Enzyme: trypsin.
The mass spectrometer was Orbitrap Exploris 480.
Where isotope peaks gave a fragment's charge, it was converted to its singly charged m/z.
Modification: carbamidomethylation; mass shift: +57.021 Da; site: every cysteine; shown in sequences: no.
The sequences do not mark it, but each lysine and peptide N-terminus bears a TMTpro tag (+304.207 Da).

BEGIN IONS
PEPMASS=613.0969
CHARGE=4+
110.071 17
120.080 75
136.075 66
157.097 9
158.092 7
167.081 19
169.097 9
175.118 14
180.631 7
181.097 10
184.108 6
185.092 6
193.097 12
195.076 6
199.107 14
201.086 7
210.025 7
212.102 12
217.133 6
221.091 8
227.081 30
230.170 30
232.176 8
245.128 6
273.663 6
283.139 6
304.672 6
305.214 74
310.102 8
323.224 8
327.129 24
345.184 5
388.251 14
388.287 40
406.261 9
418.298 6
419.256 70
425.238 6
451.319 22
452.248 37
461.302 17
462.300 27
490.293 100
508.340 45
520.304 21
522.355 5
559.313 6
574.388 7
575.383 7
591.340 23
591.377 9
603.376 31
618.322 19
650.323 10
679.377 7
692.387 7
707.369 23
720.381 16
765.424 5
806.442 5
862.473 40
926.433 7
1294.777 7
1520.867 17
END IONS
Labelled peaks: imm. F 120.080, y1-NH3 158.092, y1 175.118, cleaved tag 305.214, int(PND) 327.129, b1 419.256, a2 462.300, b2 490.293, a3 575.383, b3 603.376, y7 765.424, y8 862.473, y9 1294.777, y11 1520.867
ID: NAIPNDPEKPFVTSGVR, 99%
Chemical formula: C97[13C]14H179N25[15N]4O32 | Theoretical neutral mass: 2448.3622 Da | Mass error: -1.5 ppm | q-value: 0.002 | Order not fixed by the main ion series: P4-D6, P7-E8, F11-V16